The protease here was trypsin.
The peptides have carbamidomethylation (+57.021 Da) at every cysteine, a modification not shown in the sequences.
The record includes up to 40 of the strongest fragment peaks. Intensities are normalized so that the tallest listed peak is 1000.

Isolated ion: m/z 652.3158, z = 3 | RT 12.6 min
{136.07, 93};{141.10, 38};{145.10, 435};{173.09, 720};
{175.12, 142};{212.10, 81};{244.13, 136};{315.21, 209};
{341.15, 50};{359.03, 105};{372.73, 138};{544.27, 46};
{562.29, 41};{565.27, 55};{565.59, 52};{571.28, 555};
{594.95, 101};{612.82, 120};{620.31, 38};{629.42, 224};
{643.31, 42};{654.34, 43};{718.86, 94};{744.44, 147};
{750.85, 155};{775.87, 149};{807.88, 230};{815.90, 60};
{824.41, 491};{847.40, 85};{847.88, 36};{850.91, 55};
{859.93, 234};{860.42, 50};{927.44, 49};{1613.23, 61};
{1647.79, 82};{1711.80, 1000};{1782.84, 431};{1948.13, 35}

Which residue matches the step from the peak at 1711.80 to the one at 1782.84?
The interval measures 71.04 and matches alanine (A), residue mass 71.04.

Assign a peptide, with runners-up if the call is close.
TAAPNEM[Oxidation]TYTDDKGIRR
Match confidence: firm, 99%

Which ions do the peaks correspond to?
* 136.07 = imm. Y
* 145.10 = a2+
* 173.09 = b2+
* 175.12 = y1+
* 212.10 = internal PN
* 244.13 = b3+
* 315.21 = y5++
* 341.15 = internal PNE
* 372.73 = y6++
* 562.29 = y9++
* 571.28 = y14+++
* 594.95 = y15+++
* 612.82 = y10++
* 629.42 = y5+
* 718.86 = y12-CH4SO++
* 744.44 = y6+
* 750.85 = y12++
* 775.87 = y13-CH4SO++
* 807.88 = y13++
* 847.40 = y14-H2O++
* 847.88 = y14-NH3++
* 927.44 = y16++
* 1647.79 = y14-CH4SO+
* 1711.80 = y14+
* 1782.84 = y15+